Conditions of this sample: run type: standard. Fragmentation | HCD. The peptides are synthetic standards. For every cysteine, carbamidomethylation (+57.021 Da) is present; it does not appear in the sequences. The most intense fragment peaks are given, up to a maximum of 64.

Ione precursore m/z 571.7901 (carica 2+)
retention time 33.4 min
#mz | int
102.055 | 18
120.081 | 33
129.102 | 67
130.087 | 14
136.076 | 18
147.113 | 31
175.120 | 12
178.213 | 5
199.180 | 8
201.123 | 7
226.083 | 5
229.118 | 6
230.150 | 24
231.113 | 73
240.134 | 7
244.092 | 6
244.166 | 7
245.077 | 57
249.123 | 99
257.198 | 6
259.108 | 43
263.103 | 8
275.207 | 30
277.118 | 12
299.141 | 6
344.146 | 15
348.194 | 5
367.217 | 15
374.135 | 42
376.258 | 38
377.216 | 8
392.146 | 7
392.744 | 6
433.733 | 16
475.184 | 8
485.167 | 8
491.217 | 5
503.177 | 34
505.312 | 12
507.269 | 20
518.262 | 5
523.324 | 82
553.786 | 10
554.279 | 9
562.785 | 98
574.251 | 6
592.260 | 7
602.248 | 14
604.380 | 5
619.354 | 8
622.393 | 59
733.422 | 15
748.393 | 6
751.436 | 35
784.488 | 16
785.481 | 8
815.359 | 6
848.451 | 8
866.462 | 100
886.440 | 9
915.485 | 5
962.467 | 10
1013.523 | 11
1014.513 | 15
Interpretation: EFDEVFTKK - 99%
Formula: C53H79N11O17; Monoisotopic mass: 1141.5655 Da; Error: +0.1 ppm; Matched intensity: 79%; Residues whose order the peaks leave open: none
Matched peaks: 102.06 is a1 | 120.08 is imm. F | 129.10 is y1-H2O | 130.09 is y1-NH3 | 147.11 is y1 | 201.12 is int EV-CO | 229.12 is int EV | 230.15 is int TK | 245.08 is int DE | 249.12 is a2 | 257.20 is y2-H2O | 259.11 is b2-H2O | 263.10 is int FD | 275.21 is y2 | 277.12 is b2 | 344.15 is int DEV | 348.19 is int VFT | 367.22 is y6-H2O 2+ | 374.14 is b3-H2O | 376.26 is y3 | 377.22 is int FTK | 392.15 is b3 | 433.73 is y7 2+ | 491.22 is int FDEV | 503.18 is b4-H2O | 505.31 is y4-H2O | 507.27 is y8 2+ | 523.32 is y4 | 562.79 is precursor-H2O 2+ | 602.25 is b5-H2O | 604.38 is y5-H2O | 622.39 is y5 | 733.42 is y6-H2O | 751.44 is y6 | 848.45 is y7-H2O | 866.46 is y7 | 1013.52 is y8